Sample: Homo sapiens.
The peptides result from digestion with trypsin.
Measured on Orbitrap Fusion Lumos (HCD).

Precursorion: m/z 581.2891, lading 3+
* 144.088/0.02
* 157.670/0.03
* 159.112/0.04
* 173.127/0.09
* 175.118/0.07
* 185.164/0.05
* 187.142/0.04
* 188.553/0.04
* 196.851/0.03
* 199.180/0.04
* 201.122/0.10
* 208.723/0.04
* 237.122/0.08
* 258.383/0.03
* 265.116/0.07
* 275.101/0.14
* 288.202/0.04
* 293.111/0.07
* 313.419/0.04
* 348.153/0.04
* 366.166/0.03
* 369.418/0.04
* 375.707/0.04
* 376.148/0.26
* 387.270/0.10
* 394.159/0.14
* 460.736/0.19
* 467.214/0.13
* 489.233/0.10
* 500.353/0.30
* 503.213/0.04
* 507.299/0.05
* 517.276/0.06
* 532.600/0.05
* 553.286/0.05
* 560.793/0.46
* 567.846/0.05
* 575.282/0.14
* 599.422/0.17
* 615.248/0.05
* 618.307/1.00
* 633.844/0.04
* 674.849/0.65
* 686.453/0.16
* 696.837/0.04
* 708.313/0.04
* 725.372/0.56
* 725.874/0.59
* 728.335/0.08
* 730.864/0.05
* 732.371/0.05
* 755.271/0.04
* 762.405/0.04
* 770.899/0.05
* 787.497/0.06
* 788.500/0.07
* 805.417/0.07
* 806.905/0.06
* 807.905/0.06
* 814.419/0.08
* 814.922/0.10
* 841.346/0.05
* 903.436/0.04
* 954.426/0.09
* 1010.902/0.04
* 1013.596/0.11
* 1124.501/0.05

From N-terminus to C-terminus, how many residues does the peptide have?
Length: 15 residues.

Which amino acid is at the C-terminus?
R (arginine).

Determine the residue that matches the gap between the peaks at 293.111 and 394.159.
The spacing comes out at 101.048. That corresponds to threonine (T), residue mass 101.048.

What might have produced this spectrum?
[+42.0106]-SYTLDSLGNPSAYRR, 99%

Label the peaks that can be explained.
618.307	y11++
674.849	y12++
725.874	y13++ M+1
725.372	y13++
560.793	y10++
376.148	b3-H2O
460.736	y8++
275.101	b2-H2O
394.159	b3
575.282	prec-H2O+++
201.122	internal SL
489.233	b4-H2O
173.127	internal SL-CO
265.116	a2
175.118	y1
293.111	b2
517.276	y9++
806.905	y14++
732.371	y6-NH3
903.436	y8-NH3
366.166	a3